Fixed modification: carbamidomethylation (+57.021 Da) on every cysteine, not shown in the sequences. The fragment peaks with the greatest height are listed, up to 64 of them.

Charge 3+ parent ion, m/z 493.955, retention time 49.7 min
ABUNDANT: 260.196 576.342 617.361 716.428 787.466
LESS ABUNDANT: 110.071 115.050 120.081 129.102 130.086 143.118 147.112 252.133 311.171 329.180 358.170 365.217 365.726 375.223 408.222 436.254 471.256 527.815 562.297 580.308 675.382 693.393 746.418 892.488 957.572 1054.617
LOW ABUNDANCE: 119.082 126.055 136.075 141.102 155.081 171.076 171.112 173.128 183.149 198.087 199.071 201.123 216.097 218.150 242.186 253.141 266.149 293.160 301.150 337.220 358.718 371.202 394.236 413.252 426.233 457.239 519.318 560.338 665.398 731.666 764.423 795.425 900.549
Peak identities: y1 +K (147.112), y2 +L (260.196), y3 +D (375.223), y4 +K(gg) (617.361), y5 +V (716.428), y5++ (358.718), y6 +A (787.466), y6++ (394.236), y7 +L (900.549), y8 +G (957.572), y9 +P (1054.617), y9++ (527.815), y10++ +P (576.342), b2 +QS (216.097), b3 +L (329.180), b4 +P (426.233), b6 +PG (580.308), b7 +L (693.393), b8 +A (764.423), y1-H2O (129.102), y1-NH3 (130.086), y2-H2O (242.186), b2-H2O (198.087), b2-NH3 (199.071), b3-H2O (311.171), b4-H2O (408.222), b6-H2O (562.297), b7-H2O (675.382), b8-H2O (746.418), a7 (665.398), int(GL-CO) (143.118), int(PG) (155.081), int(GL) (171.112), int(SL-CO) (173.128), int(SL) (201.123), int(PPG) (252.133), int(K(gg)D) (358.170), int(LPPG) (365.217), int(AVK(gg)) (413.252), int(PPGLA) (436.254), int(VK(gg)D) (457.239), int(K(gg)DL) (471.256)
Peptide call: QSLPPGLAVK(gg)DLK (prob. 99%)
Formula: C66H114N18O20
Share of listed intensity explained: 84%
Precursor neutral mass: 1478.843 Da

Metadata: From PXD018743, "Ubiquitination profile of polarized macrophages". Organism of origin: Mus musculus. Recorded for this sample: material: macrophages; treatment: interleukin-4; extract: K-ε-GG ubiquitin remnant peptide enrichment. Proteins were cut into peptides with trypsin. Fragmentation: HCD; instrument: Q Exactive.